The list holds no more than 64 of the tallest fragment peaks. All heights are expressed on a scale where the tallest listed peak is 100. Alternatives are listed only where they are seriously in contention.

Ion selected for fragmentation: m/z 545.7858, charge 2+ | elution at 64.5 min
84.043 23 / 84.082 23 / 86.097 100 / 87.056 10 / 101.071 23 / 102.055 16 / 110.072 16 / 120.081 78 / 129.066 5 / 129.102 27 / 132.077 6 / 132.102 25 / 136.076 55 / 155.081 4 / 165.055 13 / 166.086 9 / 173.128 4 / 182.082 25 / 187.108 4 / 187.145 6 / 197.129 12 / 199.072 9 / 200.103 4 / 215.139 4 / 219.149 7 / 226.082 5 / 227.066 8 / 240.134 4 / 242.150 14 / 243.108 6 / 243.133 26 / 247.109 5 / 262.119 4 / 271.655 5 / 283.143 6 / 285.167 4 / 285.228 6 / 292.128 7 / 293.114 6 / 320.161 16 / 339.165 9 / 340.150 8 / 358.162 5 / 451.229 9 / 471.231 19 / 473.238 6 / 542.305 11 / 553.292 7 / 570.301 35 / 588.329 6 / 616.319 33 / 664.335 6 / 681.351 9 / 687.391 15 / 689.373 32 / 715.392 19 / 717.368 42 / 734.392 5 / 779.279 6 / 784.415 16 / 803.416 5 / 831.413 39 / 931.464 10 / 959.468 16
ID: AQRDVFNQL
Chance of being right: 99%
Other possibilities: none close
PTMs: none
Molecular formula: C47H75N15O15
Monoisotopic mass: 1089.5567 Da
Precursor error: +0.3 ppm
Share of listed intensity explained: 48%
Cleavages seen: 6 of 8
From protein: Tetratricopeptide repeat protein 38 (TTC38, Q5R3I4)
Protein positions: 413-421
Species: Homo sapiens
Residues the ladder does not order: A1-Q2, R3-D4
Peak assignments: 86.097 imm L/I; 87.056 imm N; 101.071 imm Q; 120.081 imm F; 132.102 y1; 200.103 b2; 242.150 y2-18; 243.133 y2-17; 471.231 b4; 542.305 a5; 570.301 b5; 689.373 a6; 717.368 b6; 803.416 a7; 831.413 b7; 959.468 b8

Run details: Sample origin: Homo sapiens. Sample conditions: extract: MHC class I immunoprecipitated peptides. These peptides were analyzed without prior protease digestion. The spectra were recorded on orbitrap.